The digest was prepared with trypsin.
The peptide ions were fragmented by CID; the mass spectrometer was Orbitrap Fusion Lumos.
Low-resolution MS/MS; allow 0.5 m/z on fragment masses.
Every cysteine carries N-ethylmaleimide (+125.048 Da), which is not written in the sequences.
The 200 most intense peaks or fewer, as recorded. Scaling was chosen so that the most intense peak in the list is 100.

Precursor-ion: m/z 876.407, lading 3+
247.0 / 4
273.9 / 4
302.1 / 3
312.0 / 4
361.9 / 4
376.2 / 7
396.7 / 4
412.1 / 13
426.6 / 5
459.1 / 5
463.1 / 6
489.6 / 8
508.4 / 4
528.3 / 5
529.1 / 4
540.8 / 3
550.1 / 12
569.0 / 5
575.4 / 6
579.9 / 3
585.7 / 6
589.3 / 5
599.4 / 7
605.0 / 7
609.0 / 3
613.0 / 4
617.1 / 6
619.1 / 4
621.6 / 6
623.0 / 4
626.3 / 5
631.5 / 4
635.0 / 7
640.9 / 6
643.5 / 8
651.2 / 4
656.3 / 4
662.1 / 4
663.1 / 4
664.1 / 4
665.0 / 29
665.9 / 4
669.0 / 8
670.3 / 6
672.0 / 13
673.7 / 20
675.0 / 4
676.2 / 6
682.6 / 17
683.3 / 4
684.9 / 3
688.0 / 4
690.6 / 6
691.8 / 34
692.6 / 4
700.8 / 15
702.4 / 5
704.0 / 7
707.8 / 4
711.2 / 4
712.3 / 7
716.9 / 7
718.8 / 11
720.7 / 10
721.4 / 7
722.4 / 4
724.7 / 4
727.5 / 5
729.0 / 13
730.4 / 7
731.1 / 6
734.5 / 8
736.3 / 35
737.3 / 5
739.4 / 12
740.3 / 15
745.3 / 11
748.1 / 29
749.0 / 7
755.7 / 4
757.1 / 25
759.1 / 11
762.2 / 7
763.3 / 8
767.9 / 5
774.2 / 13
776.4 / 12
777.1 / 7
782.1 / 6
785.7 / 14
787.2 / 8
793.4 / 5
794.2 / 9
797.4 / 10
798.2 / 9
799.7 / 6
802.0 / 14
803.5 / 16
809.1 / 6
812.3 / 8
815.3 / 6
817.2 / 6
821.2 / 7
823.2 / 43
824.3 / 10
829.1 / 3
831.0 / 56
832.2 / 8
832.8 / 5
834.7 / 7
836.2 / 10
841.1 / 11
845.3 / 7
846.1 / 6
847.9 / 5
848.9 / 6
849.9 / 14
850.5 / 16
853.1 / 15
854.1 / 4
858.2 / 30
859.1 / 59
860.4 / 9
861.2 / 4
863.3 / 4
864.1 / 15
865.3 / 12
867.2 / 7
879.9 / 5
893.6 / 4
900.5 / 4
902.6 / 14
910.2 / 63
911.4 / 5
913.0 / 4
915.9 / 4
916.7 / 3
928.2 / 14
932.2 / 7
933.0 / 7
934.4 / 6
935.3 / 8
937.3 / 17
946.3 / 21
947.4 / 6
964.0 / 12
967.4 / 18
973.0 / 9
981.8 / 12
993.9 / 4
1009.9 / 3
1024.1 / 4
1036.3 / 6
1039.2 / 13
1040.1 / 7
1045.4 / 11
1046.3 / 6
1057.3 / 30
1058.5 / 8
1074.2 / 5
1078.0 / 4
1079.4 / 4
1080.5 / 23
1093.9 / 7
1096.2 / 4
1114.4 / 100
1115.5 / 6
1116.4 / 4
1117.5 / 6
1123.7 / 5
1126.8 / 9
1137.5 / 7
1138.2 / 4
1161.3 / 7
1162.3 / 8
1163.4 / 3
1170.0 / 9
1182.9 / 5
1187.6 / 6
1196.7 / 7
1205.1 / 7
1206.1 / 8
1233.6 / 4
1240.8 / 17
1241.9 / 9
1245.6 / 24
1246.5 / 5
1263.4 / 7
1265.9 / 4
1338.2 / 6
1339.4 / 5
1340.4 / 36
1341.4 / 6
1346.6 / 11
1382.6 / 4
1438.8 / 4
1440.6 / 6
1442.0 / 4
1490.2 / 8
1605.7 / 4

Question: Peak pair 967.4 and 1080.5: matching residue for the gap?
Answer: Here the gap is 113.1, a match for leucine or isoleucine (L/I) with its residue mass of 113.1.

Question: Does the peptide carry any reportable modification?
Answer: Negative.

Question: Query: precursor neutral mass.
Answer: Neutral mass: 2626.199 Da; formula: (m/z − 1.00728) × 3.

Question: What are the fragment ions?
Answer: y4 (376.2); y6 (550.1); y8 (736.3); y9 (823.2); y9^2 (412.1); y10 (910.2); y11 (1057.3); y12 (1114.4); y13 (1245.6); y14 (1346.6); y14^2 (673.7); y17^2 (774.2); y18^2 (831.0); y22^2 (1045.4); b7 (740.3); b9 (967.4); b10 (1080.5); b11 (1137.5); b14 (1382.6); b14^2 (691.8); b16^2 (785.7); b17^2 (859.1); b19^2 (946.3); b20^2 (981.8); b23^2 (1126.8); b24^2 (1170.0); b26^2 (1240.8); b17-18^2 (850.5); b20-18^2 (973.0); y7 or y14-18^2 (665.0); y8 M+1 (737.3); y9 M+1 (824.3); y10 M+1 (911.4); y12 M+1 (1115.5); y13 M+1 (1246.5)

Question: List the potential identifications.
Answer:
1. LSHEAAMLNLGGSTMGFSSADSSSAAK, 99%

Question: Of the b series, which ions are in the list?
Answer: b7, b9, b10, b11, b14, b16, b17, b19, b20, b23, b24 and b26.

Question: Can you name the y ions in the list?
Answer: y4, y6, y8, y9, y10, y11, y12, y13, y14, y17, y18 and y22.

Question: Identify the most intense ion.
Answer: Ion: y12. m/z: 1114.4. Corresponds to the last 12 residues (GFSSADSSSAAK), charge 1+.